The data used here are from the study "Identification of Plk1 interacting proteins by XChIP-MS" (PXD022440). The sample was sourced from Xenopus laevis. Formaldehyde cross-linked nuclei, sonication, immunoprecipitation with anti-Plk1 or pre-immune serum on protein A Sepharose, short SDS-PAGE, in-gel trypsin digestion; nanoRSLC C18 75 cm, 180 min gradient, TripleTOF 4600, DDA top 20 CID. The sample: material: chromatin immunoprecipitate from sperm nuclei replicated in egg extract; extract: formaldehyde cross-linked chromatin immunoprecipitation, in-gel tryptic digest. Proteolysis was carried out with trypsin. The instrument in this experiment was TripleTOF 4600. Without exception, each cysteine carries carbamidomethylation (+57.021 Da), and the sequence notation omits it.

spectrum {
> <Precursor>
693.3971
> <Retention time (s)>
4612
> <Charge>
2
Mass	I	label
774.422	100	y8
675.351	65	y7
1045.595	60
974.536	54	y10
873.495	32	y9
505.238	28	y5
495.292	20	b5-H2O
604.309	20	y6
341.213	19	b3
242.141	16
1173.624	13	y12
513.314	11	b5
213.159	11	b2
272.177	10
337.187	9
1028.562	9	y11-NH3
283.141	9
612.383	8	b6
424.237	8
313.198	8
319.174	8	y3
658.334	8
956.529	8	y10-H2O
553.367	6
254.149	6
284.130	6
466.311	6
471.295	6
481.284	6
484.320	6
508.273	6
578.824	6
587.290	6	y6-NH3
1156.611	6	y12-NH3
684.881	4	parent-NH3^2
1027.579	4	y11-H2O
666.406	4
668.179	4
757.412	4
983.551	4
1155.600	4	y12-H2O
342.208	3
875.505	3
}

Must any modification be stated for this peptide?
None to report.

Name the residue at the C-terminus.
The residue is arginine (R).

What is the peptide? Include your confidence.
VLQATVVAVGEGSR
Probability correct: 99%

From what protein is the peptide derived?
10 kDa heat shock protein, mitochondrial (hspe1.S, A0A974BV63), residues 41 to 54.

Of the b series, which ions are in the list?
b2, b3, b5 and b6.